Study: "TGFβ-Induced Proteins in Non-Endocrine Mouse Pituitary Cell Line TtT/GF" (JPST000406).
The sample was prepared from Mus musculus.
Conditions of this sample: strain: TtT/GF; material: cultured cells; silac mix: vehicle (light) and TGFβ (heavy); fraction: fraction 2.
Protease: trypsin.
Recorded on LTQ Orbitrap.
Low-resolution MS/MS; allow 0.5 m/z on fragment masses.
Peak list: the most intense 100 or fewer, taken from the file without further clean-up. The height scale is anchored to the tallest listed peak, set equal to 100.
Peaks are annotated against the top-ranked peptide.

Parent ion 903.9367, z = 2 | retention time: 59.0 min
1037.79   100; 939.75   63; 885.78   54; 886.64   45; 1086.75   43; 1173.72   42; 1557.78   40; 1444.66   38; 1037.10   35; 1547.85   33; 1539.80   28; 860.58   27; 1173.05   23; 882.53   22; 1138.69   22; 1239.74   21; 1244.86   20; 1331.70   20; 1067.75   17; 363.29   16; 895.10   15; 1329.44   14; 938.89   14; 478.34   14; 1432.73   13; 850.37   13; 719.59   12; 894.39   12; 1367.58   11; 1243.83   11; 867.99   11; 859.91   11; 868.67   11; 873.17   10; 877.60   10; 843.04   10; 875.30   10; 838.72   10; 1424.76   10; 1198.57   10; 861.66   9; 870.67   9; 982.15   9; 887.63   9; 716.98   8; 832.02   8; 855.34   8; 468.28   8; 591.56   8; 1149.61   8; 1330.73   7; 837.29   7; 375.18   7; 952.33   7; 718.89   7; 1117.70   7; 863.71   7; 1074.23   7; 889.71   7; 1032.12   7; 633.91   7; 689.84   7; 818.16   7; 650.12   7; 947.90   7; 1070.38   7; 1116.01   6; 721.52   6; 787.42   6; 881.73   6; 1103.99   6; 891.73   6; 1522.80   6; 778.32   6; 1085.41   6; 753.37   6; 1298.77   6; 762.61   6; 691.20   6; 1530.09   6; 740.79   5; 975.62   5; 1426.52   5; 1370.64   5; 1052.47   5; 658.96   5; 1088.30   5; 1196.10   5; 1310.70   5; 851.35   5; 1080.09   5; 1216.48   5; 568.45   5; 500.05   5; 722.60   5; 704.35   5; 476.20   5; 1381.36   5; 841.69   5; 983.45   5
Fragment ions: y3 +LPK[+6.0201] (363.29), y4 +D (478.34), y5 +L (591.56), y6 +Q (719.59), y7 +Y (882.53), y8 +G (939.75), y9 +F (1086.75), y10 +S (1173.72), y11 +A (1244.86), y12 +S (1331.70), y13 +T (1432.73), y13^2 (716.98), y14 +D (1547.85), y15^2 +Q (838.72), b3 +MQD (375.18), b4 +T (476.20), b11 (1216.48), b13 +LD (1444.66), b14 +L (1557.78), b7-17 (704.35), b8-18 (850.37), b11-18 (1198.57), b14-18 (1539.80), parent-18^2 (895.10)
First choice: MQDTSASFGYQLDLPK[+6.0201] [confident, 99%]
Elemental formula: C73[13C]6H121N19O27S
Theoretical neutral mass: 1805.8601 Da
Explained intensity: 37%
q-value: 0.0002
Source protein: Mitochondrial import receptor subunit TOM40 homolog (Tomm40, Q9QYA2)
Protein positions: 294-309
Protein's organism: Mus musculus
Precursor neutral mass: 1805.859 Da